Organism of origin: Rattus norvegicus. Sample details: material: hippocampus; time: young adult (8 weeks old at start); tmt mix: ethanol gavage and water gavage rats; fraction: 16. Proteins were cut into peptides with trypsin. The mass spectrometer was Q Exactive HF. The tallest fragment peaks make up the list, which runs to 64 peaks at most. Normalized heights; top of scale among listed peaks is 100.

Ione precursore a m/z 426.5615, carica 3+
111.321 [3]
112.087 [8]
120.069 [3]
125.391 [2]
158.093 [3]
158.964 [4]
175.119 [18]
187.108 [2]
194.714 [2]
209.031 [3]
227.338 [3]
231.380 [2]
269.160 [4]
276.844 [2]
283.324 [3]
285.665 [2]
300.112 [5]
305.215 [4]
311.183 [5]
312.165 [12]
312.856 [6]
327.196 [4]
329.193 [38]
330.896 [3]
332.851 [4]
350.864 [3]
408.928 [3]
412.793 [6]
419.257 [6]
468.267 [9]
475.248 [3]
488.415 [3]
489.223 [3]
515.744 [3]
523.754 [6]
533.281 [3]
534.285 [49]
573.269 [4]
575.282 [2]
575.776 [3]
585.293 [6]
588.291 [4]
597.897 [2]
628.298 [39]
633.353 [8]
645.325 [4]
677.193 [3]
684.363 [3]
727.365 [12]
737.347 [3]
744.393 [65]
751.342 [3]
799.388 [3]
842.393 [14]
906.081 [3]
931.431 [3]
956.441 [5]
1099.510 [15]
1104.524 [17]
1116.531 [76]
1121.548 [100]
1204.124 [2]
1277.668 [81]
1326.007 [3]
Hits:
1. (tmtpro)-NDVC(cam)RPGR, probability 99%
Modified residues: a TMTpro tag on the N-terminus and carbamidomethylation on C4; Molecular formula: C45[13C]7H89N17[15N]2O16S; Precursor mass error: -0.3 ppm; Share of listed intensity explained: 52%; Bond coverage: 5 of 7; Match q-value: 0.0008; Protein: Sodium/potassium-transporting ATPase subunit beta-2 (Atp1b2, P13638); Order taken from the database: C4-R5, P6-G7
Fragment assignments:
- imm. R-NH3, 112.087
- y1-NH3, 158.093
- y1, 175.119
- tag ion, 305.215
- y3-H2O, 311.183
- y3-NH3, 312.165
- y3, 329.193
- b1, 419.257
- y4-NH3, 468.267
- b5(2+), 475.248
- b2, 534.285
- y5-NH3, 628.298
- b3, 633.353
- y5, 645.325
- y6-NH3, 727.365
- y6, 744.393
- y7-NH3, 842.393
- parent, 1277.668